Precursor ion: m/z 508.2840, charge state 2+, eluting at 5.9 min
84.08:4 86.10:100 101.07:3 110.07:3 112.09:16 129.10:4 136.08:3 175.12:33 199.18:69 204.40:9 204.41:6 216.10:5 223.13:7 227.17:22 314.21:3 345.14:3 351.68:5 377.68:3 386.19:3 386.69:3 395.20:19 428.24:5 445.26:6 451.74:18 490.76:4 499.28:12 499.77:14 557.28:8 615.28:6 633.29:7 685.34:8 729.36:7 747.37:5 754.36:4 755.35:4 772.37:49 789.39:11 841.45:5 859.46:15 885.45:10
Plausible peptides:
- LLSQENRR: near certain
PTMs: none
Calculated mass: 1014.5570 Da
Bonds covered: 5 of 7
Organism: Mus musculus
Observed mass: 1014.553 Da
Fragment assignments: 86.10 imm(L/I), 199.18 a2, 772.37 y6-NH3, 175.12 y1, 227.17 b2, 395.20 y6²⁺, 451.74 y7²⁺, 112.09 imm(R-NH3), 499.77 parent-NH3²⁺, 499.28 parent-H2O²⁺, 789.39 y6, 885.45 y7-NH3, 557.28 y4-NH3, 685.34 y5-NH3, 445.26 y3, 428.24 y3-NH3, 351.68 y5²⁺, 841.45 b7, 216.10 SQ internal, 386.69 y6-NH3²⁺, 101.07 imm(Q), 386.19 y6-H2O²⁺, 314.21 b3, 345.14 SQE internal

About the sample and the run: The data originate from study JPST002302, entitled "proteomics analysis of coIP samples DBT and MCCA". Taxon: Mus musculus. Sample details: genotype: wild type; treatment: anti-DBT antibody pull-down. The proteins underwent trypsin digestion. Fragmentation: HCD; instrument: Q Exactive.